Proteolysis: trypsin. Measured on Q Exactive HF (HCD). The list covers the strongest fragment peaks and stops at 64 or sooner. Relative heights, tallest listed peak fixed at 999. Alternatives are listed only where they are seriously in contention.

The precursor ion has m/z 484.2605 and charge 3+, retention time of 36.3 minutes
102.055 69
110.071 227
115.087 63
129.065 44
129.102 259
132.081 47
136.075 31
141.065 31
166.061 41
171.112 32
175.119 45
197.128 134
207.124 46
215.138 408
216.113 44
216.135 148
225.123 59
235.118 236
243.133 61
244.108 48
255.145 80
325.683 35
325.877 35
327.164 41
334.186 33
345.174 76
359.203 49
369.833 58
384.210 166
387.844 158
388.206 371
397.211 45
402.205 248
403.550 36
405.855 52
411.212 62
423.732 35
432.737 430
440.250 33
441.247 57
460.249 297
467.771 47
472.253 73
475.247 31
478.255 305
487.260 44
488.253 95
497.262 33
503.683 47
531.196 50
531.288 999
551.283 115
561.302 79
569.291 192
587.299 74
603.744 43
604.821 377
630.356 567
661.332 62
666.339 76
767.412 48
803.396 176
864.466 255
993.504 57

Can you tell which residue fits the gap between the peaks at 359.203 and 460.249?
The distance between the peaks is 101.046, which fits the residue mass of threonine (T), 101.048.

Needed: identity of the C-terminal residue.
It is arginine (R).

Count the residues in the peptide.
13 residues in total.

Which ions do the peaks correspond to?
175.119 y1 +R
359.203 y3 +SP
460.249 y4 +T
531.288 y5 +A
630.356 y6 +V
767.412 y7 +H
384.210 y7^2
864.466 y8 +P
432.737 y8^2
993.504 y9 +E
497.262 y9^2
561.302 y10^2 +K
604.821 y11^2 +S
403.550 y11^3
441.247 y12^3 +L
243.133 b2 +EL
587.299 b5 +SKE
411.212 b7^2 +PH
255.145 y2-NH3
423.732 y8-H2O^2
488.253 y9-H2O^2
225.123 b2-H2O
440.250 b4-H2O
569.291 b5-H2O
666.339 b6-H2O
803.396 b7-H2O
402.205 b7-H2O^2
487.260 b9-H2O^2
102.055 a1
215.138 a2
478.255 parent-H2O^3
171.112 internal VA
207.124 internal PH-CO
216.135 internal SK
235.118 internal PH
327.164 internal SKE-H2O
334.186 internal PHV
345.174 internal SKE
110.071 Imm-H

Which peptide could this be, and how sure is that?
{"ELSKEPHVATSPR": "near certain"}